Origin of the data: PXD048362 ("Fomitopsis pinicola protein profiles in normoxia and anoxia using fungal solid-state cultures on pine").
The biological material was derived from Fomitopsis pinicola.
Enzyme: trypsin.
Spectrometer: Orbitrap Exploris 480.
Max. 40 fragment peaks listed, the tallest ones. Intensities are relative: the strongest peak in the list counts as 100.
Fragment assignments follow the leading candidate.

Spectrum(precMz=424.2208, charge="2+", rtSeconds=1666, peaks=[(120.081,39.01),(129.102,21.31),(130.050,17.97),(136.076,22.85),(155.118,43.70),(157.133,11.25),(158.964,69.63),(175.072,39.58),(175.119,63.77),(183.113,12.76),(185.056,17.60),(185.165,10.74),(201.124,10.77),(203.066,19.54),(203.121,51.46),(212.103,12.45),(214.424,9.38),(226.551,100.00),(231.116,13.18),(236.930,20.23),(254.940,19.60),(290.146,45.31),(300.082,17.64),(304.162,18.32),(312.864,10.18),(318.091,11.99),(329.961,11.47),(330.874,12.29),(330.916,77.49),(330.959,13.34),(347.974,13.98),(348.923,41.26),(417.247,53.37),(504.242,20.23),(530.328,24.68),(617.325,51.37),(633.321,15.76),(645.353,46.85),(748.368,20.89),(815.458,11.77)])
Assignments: y1 175.119 | y2 290.146 | y4 504.242 | y5 617.325 | y6 748.368 | b2 231.116 | a2 203.121
Ranked matches:
1. VMIVDDR	confident, 98%
PTMs: none
Formula: C35H62N10O12S
Explained intensity: 23%
Backbone bonds with an ion: 5 of 6
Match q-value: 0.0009
Order not shown by the fragments: V4-D5
Further peaks fit a co-eluting peptide: DSDILER [z=2] - b2 203.066 | y2 304.162 | b3 318.091 | y3 417.247 | y4 530.328 | y5 645.353